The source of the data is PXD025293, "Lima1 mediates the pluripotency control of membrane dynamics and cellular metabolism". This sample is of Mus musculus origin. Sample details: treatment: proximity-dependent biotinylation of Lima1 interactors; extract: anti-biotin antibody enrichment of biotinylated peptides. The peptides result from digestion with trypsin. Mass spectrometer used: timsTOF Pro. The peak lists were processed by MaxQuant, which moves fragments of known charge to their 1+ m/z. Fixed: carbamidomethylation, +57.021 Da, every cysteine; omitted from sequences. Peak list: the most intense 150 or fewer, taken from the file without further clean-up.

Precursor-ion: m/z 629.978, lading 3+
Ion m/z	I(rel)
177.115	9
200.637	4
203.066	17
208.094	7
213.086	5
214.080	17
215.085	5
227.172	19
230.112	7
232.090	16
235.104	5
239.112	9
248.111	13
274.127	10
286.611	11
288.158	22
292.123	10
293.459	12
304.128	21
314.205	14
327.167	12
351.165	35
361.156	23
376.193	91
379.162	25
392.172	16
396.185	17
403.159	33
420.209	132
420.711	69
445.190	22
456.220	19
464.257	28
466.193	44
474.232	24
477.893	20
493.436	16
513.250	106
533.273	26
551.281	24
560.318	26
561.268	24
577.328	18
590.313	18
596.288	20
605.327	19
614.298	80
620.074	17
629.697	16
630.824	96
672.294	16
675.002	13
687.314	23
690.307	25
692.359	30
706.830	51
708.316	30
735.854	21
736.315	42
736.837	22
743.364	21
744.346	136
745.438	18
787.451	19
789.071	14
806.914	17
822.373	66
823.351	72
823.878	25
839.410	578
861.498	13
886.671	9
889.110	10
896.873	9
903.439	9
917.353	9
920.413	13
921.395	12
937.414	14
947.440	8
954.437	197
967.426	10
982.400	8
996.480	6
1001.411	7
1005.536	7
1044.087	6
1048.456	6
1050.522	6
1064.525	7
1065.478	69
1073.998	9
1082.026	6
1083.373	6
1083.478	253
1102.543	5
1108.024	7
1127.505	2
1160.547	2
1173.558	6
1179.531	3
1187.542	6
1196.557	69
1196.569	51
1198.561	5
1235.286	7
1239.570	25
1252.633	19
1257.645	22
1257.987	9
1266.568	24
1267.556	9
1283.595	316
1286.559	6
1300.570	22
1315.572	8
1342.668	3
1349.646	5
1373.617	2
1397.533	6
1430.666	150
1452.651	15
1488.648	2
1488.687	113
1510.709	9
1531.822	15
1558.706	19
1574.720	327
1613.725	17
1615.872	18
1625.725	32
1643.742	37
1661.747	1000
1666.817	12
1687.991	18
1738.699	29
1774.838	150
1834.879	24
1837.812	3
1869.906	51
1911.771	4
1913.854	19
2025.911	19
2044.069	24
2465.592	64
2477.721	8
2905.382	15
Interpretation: LLSSGFSLEDPQTHSNR
Reliability: secure, 99%
Modified residues: none | Intensity explained: 66% | Backbone bonds with an ion: 13 of 16 | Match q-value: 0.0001 | Protein match: Heat shock protein HSP 90-beta (Hsp90ab1, P11499) | Location: 663-679 | Species: Mus musculus | Neutral mass: 1886.912 Da | Termini: one end was not made by the enzyme | Order not fixed by the main ion series: P11-Q12, S15-R17
Annotated peaks:
- 376.193: y_3
- 513.250: y_4
- 614.298: y_5
- 839.410: y_7
- 420.209: y_7^2+
- 954.437: y_8
- 1083.478: y_9
- 1196.569: y_10
- 1283.595: y_11
- 1430.666: y_12
- 744.346: y_13^2+
- 1574.720: y_14
- 1661.747: y_15
- 1774.838: y_16
- 227.172: b_2
- 314.205: b_3
- 605.327: b_6
- 692.359: b_7
- 596.288: y_5-18
- 937.414: y_8-17
- 1065.478: y_9-18
- 1179.531: y_10-17
- 1266.568: y_11-17
- 706.830: y_12-18^2+
- 1643.742: y_15-18
- 213.086: int. DP
- 214.080: int. SSG-18
- 230.112: int. QT
- 232.090: int. SSG
- 239.112: int. TH
- 327.167: int. PQT
- 379.162: int. SSGF
- 445.190: int. SLED
- 215.085: int. SSG-18 iso1
- 420.711: y_7^2+ iso1